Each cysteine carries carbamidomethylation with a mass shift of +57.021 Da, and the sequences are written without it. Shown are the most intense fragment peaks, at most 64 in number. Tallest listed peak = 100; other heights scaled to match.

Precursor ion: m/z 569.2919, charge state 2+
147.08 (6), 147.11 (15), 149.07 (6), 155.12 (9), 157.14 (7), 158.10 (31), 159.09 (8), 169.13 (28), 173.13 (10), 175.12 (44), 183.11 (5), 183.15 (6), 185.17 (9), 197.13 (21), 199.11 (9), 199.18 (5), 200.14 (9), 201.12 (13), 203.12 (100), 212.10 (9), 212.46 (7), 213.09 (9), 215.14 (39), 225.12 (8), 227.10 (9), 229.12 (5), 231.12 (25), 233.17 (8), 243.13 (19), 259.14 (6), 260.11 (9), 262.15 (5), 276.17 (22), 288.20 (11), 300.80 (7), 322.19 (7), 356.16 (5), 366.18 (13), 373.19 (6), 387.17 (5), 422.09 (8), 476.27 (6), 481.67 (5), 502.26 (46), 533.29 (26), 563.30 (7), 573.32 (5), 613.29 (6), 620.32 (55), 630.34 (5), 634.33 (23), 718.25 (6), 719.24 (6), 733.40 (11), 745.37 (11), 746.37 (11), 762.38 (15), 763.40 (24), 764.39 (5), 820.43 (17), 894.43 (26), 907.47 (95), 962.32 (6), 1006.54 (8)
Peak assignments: y1 at 175.12 | y2 at 288.20 | y4 at 476.27 | y5 at 563.30 | y6 at 620.32 | y7 at 733.40 | y8 at 820.43 | y9 at 907.47 | y10 at 1006.54 | b2 at 231.12 | b4-H2O at 387.17 | a2 at 203.12
Sequences that fit:
* MVSSLGSGMIR - firm, 99%
Backbone bonds with an ion: 9 of 10
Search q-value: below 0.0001
Protein match: Phosphatidylinositol-3-phosphatase SAC1 (Sacm1l, Q9ES21)
Location: 324-334
Organism: Rattus norvegicus

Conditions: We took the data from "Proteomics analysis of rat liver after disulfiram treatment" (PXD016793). The sample derives from Rattus norvegicus. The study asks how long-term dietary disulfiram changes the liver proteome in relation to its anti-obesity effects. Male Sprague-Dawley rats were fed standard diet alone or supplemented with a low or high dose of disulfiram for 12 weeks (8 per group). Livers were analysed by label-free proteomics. Experimental condition: strain: Sprague-Dawley; material: liver; treatment: disulfiram; dose: 100 mg/kg body weight; medium: standard diet; time: 12 weeks. Enzyme: trypsin. The measurements used Q Exactive as the mass spectrometer and HCD for fragmentation.